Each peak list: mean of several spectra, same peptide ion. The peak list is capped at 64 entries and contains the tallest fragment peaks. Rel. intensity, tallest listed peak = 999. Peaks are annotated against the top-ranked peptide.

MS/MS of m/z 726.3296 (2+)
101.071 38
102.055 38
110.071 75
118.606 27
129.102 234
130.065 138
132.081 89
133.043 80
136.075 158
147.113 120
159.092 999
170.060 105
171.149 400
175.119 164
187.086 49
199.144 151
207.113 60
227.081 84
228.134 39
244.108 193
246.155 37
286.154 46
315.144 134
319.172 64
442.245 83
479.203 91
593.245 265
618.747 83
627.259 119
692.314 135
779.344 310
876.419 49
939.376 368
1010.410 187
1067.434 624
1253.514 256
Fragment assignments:
| m/z | ion |
|---|---|
| 133.043 | imm C(cam) |
| 159.092 | imm W |
| 171.149 | a2 |
| 175.119 | y1 |
| 199.144 | b2 |
| 244.108 | int WG |
| 286.154 | int VW |
| 315.144 | int WGA |
| 319.172 | y3 |
| 442.245 | b4 |
| 479.203 | y4 |
| 593.245 | y5 |
| 618.747 | y11-NH3^2 |
| 627.259 | y11^2 |
| 692.314 | y6 |
| 779.344 | y7 |
| 939.376 | y8 |
| 1010.410 | y9 |
| 1067.434 | y10 |
| 1253.514 | y11 |
Hits:
1) VVWGAC[+57.0215]SVNC[+57.0215]GSR: 99%
Molecular formula: C59H94N20O19S2
Theoretical neutral mass: 1450.6446 Da
Intensity explained: 78%
Cleavages seen: 10 of 12
Source protein: Putative dimethyl sulfoxide reductase chain YnfE (ynfE, P77374)
Residues: 51-63
Organism: Escherichia coli
Order not fixed by the main ion series: G11-S12

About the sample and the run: Organism(s): Escherichia coli. MS/MS fragmentation: HCD.